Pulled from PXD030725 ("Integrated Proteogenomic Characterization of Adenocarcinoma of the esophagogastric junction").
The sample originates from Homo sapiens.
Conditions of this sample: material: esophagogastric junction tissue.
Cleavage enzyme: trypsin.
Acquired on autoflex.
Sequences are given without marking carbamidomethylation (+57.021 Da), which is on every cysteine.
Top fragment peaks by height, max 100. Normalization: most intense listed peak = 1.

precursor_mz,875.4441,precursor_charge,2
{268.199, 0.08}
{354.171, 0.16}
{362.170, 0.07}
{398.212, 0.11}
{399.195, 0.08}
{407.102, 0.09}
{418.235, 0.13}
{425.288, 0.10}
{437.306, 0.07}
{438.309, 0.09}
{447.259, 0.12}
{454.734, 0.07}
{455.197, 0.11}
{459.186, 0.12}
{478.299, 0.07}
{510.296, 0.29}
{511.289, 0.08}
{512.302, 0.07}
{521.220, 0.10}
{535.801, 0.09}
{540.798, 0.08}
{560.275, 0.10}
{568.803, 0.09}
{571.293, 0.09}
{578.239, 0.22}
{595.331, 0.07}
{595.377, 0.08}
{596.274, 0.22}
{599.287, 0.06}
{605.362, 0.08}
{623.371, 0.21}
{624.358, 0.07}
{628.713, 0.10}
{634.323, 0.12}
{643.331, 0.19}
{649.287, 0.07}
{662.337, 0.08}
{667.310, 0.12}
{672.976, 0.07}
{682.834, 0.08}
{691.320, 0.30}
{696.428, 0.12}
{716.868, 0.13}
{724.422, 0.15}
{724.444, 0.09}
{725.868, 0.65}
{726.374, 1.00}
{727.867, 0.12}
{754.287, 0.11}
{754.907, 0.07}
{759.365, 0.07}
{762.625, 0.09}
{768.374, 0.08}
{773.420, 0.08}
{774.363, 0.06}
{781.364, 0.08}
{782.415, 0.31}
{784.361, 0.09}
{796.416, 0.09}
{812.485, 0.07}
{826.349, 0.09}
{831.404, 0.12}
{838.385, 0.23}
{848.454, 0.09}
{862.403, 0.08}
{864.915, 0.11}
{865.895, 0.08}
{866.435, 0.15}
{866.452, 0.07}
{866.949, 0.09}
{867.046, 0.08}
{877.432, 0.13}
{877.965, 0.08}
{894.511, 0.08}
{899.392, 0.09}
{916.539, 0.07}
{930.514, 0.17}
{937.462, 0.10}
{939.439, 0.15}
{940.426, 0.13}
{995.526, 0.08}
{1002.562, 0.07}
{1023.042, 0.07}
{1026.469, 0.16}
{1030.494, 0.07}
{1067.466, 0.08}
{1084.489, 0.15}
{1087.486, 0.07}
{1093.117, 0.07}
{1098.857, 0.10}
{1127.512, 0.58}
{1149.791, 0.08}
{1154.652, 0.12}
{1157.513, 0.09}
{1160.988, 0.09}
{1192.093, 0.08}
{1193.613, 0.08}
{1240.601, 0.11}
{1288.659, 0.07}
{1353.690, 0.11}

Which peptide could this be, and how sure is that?
ADLPLLTSTFLGSHMF, probability 99%

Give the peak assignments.
521.220 y4+ | 578.239 y5+ | 691.320 y6+ | 838.385 y7+ | 939.439 y8+ | 1026.469 y9+ | 1127.512 y10+ | 1240.601 y11+ | 1353.690 y12+ | 725.868 y13++ | 782.415 y14++ | 510.296 b5+ | 623.371 b6+ | 724.422 b7+ | 716.868 y13-H2O++ | 773.420 y14-H2O++ | 605.362 b6-H2O+ | 894.511 b9-H2O+ | 1154.652 b11-H2O+ | 595.377 a6+ | 696.428 a7+ | 866.435 parent-H2O++ | 866.949 parent-NH3++ | 726.374 y13++ M+1

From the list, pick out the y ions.
y4, y5, y6, y7, y8, y9, y10, y11, y12, y13 and y14.

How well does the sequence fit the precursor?
Compared with the calculated m/z (875.4476), the error amounts to -4.1 ppm.